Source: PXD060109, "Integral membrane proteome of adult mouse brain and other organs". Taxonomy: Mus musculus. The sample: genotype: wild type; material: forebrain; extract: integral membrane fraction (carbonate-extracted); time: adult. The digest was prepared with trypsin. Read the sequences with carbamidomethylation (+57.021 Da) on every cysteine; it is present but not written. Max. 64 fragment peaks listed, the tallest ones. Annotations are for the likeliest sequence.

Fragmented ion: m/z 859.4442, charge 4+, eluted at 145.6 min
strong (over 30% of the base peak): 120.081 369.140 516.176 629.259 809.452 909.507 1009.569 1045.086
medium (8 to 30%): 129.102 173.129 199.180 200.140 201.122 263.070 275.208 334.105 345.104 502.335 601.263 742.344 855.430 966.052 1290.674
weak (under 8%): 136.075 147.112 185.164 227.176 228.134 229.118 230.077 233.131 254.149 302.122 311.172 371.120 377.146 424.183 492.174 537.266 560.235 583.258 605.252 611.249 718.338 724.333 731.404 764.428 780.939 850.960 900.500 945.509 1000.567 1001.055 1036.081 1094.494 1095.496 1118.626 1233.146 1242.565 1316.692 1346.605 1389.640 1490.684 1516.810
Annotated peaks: 147.11 (y1); 275.21 (y2); 502.34 (y4); 764.43 (y6); 731.40 (y12²⁺); 780.94 (y13²⁺); 809.45 (y14²⁺); 909.51 (y16²⁺); 966.05 (y17²⁺); 1009.57 (y18²⁺); 1045.09 (y19²⁺); 1118.63 (y20²⁺); 1233.15 (y22²⁺); 1290.67 (y23²⁺); 369.14 (b4); 516.18 (b5); 629.26 (b6); 742.34 (b7); 855.43 (b8); 1346.61 (b12); 129.10 (y1-H2O); 900.50 (y16-H2O²⁺); 1000.57 (y18-H2O²⁺); 1001.06 (y18-NH3²⁺); 1036.08 (y19-H2O²⁺); 611.25 (b6-H2O); 724.33 (b7-H2O); 601.26 (a6); 173.13 (int. SI-CO); 199.18 (int. IL-CO); 200.14 (int. NL-CO); 201.12 (int. SI); 227.18 (int. IL); 228.13 (int. NL); 229.12 (int. LD); 230.08 (int. DN); 263.07 (int. DM[Oxidation]); 334.11 (int. ADM[Oxidation]); 345.10 (int. DDN); 377.15 (int. DNF); 492.17 (int. DDNF); 120.08 (Imm-F)
Best candidate: [Gln->pyro-Glu]-QAADM[Oxidation]ILLDDNFASIVTGVEEGRLIFDNLKK (prob. 0.99)
Elemental formula: C152H244N38O50S; Theoretical neutral mass: 3433.7439 Da; Mass error: +1.1 ppm; Cleavages seen: 18 of 30; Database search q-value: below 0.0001; Measured neutral mass: 3433.748 Da